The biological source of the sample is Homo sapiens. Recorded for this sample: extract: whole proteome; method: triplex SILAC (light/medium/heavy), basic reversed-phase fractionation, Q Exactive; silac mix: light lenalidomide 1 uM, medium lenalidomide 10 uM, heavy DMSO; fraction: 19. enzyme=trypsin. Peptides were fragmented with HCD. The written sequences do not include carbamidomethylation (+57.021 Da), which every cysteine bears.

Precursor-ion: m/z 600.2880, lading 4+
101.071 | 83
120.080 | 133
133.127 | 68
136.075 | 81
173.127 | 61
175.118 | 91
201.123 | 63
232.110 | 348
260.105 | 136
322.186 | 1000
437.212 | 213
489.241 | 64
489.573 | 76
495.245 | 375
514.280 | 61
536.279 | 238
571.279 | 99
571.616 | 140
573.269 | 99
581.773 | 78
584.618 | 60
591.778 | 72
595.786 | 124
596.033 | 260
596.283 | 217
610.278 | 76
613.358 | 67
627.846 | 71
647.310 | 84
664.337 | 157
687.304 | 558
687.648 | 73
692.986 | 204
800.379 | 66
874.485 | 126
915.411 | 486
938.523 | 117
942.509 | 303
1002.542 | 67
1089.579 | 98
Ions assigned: 175.118 y1, 322.186 y2, 437.212 y3, 536.279 y4, 664.337 y5, 495.245 y12+++, 571.279 y14+++, 687.304 b6, 800.379 b7, 915.411 b8, 692.986 b18+++, 647.310 y5-NH3, 581.773 y10-H2O++, 595.786 precursor-H2O++++, 596.033 precursor-NH3++++, 101.071 Q immonium, 120.080 F immonium, 571.616 y14+++ 13C, 596.283 precursor-NH3++++ 13C
Ranking: {"NRDVSDLDFRDKDGTQVDFR": "90%"}
PTMs: none
Chemical formula: C100H156N32O37
Calculated monoisotopic mass: 2397.1309 Da
Mass error: -3.3 ppm
Intensity explained: 68%
Bond coverage: 8 of 19
Protein: RNA-binding protein 6 (RBM6, P78332)
Observed mass: 2397.123 Da
Order not fixed by the main ion series: N1-D6, F9-T15